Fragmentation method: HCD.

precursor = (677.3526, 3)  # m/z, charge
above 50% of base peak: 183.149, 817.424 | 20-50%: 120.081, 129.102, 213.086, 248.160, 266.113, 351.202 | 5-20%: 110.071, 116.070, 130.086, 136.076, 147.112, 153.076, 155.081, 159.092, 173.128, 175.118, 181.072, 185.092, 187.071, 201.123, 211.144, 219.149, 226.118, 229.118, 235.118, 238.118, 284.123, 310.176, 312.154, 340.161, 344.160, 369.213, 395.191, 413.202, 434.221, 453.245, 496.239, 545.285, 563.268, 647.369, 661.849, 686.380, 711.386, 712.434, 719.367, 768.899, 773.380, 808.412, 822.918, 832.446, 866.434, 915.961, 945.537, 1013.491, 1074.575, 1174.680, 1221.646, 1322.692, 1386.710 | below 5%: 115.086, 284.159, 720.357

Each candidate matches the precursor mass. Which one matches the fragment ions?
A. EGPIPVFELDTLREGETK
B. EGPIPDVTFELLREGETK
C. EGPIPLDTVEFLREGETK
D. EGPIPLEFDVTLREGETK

(B)
Ion types: b and y; matched: 10 for A, 16 for B, 10 for C and 10 for D.

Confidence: confident, 99%
Fragment matches: y2-NH3^2 116.070; imm(F) 120.081; y1-H2O 129.102; y1-NH3 130.086; y1 147.112; int. GP 155.081; int. VT-CO 173.128; int. PI-CO 183.149; int. PD-CO 185.092; b2 187.071; int. VT 201.123; int. PI 211.144; int. PD 213.086; y2 248.160; b3-H2O 266.113; b3 284.123; int. PDV 312.154; int. PDVT 413.202; y4 434.221; y5 563.268; y11^2 661.849; y12^2 711.386; y6 719.367; y13^2 768.899; y14-H2O^2 808.412; y14^2 817.424; y7 832.446; y8 945.537; y9 1074.575; y10 1221.646; y11 1322.692